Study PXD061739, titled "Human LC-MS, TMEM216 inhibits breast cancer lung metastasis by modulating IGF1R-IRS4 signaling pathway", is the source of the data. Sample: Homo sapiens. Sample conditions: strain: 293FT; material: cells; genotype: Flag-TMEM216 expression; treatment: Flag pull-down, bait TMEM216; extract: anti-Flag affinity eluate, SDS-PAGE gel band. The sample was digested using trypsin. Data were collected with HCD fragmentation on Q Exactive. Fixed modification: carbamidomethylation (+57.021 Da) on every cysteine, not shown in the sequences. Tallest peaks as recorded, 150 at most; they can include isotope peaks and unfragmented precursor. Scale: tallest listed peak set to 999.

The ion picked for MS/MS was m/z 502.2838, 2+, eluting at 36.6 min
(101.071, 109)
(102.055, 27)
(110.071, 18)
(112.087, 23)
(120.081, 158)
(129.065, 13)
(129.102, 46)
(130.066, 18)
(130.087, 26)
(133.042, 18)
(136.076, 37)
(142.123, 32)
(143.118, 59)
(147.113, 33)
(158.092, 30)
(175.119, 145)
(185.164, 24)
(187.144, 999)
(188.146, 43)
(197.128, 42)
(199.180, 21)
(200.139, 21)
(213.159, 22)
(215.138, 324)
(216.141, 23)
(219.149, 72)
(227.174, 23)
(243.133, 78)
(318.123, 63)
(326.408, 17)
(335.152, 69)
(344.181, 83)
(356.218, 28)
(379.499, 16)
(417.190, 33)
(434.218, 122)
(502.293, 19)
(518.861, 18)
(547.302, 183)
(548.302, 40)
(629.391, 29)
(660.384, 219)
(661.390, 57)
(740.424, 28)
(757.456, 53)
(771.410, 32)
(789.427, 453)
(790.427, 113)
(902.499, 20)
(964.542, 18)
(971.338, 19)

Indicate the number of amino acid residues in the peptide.
8 residues long.

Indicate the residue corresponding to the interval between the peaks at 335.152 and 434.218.
The spacing comes out at 99.066. That corresponds to valine (V), residue mass 99.068.

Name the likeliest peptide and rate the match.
{"TLELLVCR": "secure"}

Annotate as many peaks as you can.
187.144 = a2+, 789.427 = y6+, 215.138 = b2+, 660.384 = y5+, 547.302 = y4+, 175.119 = y1+, 434.218 = y3+, 790.427 = y6+ iso1, 344.181 = b3+, 243.133 = LE internal, 335.152 = y2+, 318.123 = y2-NH3+, 661.390 = y5+ iso1, 188.146 = a2+ iso1, 197.128 = b2-H2O+, 548.302 = y4+ iso1, 417.190 = y3-NH3+, 771.410 = y6-H2O+, 158.092 = y1-NH3+, 356.218 = LEL internal, 102.055 = immonium E, 185.164 = LV-CO internal, 216.141 = b2+ iso1, 112.087 = immonium R-NH3, 227.174 = LL internal, 213.159 = LV internal, 199.180 = LL-CO internal, 133.042 = immonium C(cam)

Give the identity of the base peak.
The peak at m/z 187.144 belongs to a2+, i.e. the first 2 residues (TL), charge 1+, minus CO.

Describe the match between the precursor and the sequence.
m/z calculated: 502.2839. Resulting error: -0.2 ppm.

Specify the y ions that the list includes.
y1, y2, y3, y4, y5 and y6.

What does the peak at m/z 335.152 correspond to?
The m/z 335.152 peak is y2+, meaning the last 2 residues (CR), charge 1+.